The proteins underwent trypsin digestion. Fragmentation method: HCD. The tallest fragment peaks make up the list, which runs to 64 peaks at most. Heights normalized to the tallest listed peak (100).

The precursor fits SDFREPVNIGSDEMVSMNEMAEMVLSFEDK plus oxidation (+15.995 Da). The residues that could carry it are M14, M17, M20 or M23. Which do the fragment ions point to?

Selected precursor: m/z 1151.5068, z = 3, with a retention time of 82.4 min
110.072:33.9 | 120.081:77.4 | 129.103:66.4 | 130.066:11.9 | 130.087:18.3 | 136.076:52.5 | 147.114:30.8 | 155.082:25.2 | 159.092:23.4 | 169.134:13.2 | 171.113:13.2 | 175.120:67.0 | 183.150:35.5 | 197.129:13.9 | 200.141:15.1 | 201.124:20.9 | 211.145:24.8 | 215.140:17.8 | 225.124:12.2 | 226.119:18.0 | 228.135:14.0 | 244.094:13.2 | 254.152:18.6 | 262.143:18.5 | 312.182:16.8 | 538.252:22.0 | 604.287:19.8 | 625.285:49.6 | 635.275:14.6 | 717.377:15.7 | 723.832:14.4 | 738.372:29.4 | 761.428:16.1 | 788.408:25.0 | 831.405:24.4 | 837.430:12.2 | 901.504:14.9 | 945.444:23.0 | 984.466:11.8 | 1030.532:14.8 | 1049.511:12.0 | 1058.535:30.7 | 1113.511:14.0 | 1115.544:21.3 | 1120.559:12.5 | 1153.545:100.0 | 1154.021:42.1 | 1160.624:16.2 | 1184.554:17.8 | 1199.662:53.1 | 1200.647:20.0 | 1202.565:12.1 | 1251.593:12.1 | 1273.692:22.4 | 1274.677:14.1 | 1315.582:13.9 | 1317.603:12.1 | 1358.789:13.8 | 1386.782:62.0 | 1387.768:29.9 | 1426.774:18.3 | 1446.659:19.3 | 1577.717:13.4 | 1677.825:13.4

Evidence: y8 at 984.466 and y9 at 1113.511. Fits M23. Does not fit M20. For y8 at 984.466, y9 at 1113.511 and y11 at 1315.582, M23 gives a match and placement on M17 gives none. The signal assigned to y9 at 1113.511, y11 at 1315.582 and b14 at 1577.717 is compatible with M23 and not with M14. So it is M23: SDFREPVNIGSDEMVSMNEMAEM[+15.9949]VLSFEDK.

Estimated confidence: 99%
Peak assignments: 120.081 = F immonium, 129.103 = y1-H2O, 130.087 = y1-NH3, 147.114 = y1, 262.143 = y2, 538.252 = y4, 625.285 = y5, 635.275 = b5, 723.832 = b13 2+, 738.372 = y6, 831.405 = b7, 837.430 = y7, 945.444 = b8, 984.466 = y8, 1030.532 = a9, 1049.511 = y9-CH4SO, 1058.535 = b9, 1113.511 = y9, 1115.544 = b10, 1120.559 = y10-CH4SO, 1184.554 = y10, 1202.565 = b11, 1251.593 = y11-CH4SO, 1315.582 = y11, 1317.603 = b12, 1446.659 = b13, 1577.717 = b14